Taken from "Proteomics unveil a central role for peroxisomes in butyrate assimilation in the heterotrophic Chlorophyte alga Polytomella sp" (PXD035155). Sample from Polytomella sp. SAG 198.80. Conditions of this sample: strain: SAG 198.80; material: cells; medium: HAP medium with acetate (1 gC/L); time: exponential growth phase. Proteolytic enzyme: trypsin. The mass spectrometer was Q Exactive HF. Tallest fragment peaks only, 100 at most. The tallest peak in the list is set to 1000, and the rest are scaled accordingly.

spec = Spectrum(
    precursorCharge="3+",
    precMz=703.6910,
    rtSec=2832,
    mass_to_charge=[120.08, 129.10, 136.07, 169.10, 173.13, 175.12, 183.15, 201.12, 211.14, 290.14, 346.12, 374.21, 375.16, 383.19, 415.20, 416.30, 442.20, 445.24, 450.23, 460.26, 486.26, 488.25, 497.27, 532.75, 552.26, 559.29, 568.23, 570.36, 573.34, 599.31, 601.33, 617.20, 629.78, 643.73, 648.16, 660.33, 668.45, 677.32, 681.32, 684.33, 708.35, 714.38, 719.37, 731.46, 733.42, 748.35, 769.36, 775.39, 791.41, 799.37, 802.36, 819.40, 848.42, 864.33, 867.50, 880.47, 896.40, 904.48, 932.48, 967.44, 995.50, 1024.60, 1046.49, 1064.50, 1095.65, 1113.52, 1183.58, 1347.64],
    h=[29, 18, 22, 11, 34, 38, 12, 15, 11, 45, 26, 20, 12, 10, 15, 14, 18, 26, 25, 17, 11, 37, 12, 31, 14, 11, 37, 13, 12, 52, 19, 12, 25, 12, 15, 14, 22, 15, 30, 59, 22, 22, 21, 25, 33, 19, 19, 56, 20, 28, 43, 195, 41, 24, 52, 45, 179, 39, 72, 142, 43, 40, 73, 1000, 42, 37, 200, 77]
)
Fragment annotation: 175.12 -> y1+ | 290.14 -> y2+ | 568.23 -> y4+ | 681.32 -> y5+ | 896.40 -> y7+ | 967.44 -> y8+ | 1064.50 -> y9+ | 532.75 -> y9++ | 211.14 -> b2+ | 374.21 -> b3+ | 445.24 -> b4+ | 599.31 -> b6+ | 819.40 -> b8+ | 932.48 -> b9+ | 1046.49 -> y9-H2O+ | 775.39 -> y14-H2O++ | 183.15 -> a2+ | 791.41 -> a8+ | 904.48 -> a9+ | 169.10 -> int. AP | 375.16 -> int. PGYG | 488.25 -> int. PGYGL | 497.27 -> int. PASQL | 601.33 -> int. PGYGLI | 660.33 -> int. PASQLY | 136.07 -> Y immonium
What it could be: {"PIYAPGYGLIPASQLYDDR": 0.99}
PTMs: none
Formula: C98H145N23O29
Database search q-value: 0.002
Residues whose order the peaks leave open: P1-I2, P5-G6, Y7-G8, S13-Q14, Y16-D17